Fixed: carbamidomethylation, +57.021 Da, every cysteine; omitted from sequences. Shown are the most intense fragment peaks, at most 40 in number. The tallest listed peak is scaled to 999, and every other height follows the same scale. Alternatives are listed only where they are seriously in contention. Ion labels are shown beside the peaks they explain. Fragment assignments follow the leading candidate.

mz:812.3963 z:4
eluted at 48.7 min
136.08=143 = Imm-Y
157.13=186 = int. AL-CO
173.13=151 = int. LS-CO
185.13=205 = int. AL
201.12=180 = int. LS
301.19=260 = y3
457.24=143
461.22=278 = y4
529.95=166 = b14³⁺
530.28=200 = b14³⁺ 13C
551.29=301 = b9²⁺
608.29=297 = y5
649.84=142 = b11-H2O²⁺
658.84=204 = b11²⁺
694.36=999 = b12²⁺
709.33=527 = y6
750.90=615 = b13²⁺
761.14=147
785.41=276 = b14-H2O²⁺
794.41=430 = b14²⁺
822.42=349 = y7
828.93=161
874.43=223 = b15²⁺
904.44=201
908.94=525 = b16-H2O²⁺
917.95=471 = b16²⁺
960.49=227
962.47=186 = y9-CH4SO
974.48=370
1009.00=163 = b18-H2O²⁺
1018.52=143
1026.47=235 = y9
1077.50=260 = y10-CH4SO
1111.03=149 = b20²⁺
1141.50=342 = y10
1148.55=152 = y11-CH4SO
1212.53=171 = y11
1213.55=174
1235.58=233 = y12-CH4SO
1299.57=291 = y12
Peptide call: RYRLPSNVDQSALSCSLSADGM[Oxidation]LTFCGPK (prob. 99%)
Molecular formula: C136H220N40O46S3 | Bond coverage: 16 of 28 | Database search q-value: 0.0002 | Neutral mass: 3245.556 Da | Order taken from the database: R1-D9, Q10-S11, G21-M22, G27-K29

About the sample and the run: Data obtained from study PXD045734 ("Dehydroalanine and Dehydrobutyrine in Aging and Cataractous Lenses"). The biological source of the sample is Homo sapiens. Protease for the digest: trypsin. Instrument and fragmentation method: Q Exactive, HCD.